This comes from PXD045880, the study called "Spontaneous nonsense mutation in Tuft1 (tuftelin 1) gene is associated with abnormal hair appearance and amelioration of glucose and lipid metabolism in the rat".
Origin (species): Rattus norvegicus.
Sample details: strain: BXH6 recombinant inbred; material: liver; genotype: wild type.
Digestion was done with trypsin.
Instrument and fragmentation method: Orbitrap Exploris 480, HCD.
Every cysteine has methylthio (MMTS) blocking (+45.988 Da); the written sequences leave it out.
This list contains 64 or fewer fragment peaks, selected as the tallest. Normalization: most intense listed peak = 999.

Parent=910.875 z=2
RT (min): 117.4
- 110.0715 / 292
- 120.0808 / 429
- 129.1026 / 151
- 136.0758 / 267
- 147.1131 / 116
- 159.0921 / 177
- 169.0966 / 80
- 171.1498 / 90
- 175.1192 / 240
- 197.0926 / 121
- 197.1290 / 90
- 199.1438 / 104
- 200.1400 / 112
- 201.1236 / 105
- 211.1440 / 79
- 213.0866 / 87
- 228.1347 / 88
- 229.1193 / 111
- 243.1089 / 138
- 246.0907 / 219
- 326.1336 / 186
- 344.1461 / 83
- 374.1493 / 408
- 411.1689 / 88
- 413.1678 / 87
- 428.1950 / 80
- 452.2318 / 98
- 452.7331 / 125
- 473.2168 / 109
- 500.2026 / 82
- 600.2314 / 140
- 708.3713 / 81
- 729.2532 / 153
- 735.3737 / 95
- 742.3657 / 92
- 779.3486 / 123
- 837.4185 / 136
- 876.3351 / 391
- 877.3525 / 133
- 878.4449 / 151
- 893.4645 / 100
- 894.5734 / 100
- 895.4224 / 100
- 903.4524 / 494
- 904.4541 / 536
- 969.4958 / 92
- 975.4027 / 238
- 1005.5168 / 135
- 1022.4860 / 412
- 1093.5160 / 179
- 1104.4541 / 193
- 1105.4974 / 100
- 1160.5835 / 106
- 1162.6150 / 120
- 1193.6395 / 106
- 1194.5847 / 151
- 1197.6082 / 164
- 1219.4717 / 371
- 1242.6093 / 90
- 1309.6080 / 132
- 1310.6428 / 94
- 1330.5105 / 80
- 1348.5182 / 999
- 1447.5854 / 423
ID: MNQVEDEVFEEFCR, very strong
Mods: only the fixed ones
Formula: C76H113N19O27S3
Matched intensity: 39%
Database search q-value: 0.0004
Ion assignments:
ion	m/z
imm. F	120.0808
y1	175.1192
b2	246.0907
VED-H2O internal	326.1336
VED internal	344.1461
b3	374.1493
b4	473.2168
y4	600.2314
y6	876.3351
y7	975.4027
y8	1104.4541
y9	1219.4717
y10-H2O	1330.5105
y10	1348.5182
y11	1447.5854